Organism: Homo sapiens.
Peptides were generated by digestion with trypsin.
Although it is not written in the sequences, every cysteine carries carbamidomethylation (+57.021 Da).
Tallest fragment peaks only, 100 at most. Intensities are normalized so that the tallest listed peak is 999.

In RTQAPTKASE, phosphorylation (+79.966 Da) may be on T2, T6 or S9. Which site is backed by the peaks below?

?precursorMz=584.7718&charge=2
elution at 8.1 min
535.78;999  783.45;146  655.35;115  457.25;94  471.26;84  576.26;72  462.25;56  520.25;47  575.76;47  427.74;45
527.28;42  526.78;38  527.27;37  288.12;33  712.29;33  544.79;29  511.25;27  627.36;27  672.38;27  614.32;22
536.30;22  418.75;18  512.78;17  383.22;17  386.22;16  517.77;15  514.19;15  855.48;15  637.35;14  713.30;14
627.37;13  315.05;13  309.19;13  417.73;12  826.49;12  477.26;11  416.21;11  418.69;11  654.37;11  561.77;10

The peptide is RTQAPTKAS(+79.97)E; the site is S9. Localization to S9 is in line with b8(2+) at 427.74, b6 at 655.35 and b7 at 783.45; localization to T6 is not. It is S9, and not T2, that fits b4 at 457.25, b6 at 655.35 and b7 at 783.45.

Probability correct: 99%
Assigned peaks:
- y3-98, 288.12
- y2, 315.05
- b7-18(2+), 383.22
- b3, 386.22
- y4-98, 416.21
- b8(2+), 427.74
- b4, 457.25
- b9-98(2+), 462.25
- b9(2+), 511.25
- y4, 514.19
- p-98(2+), 535.78
- b5-18, 536.30
- p-18(2+), 575.76
- p-17(2+), 576.26
- y6-98, 614.32
- a6, 627.36
- b6-18, 637.35
- b6, 655.35
- y6, 712.29
- b7, 783.45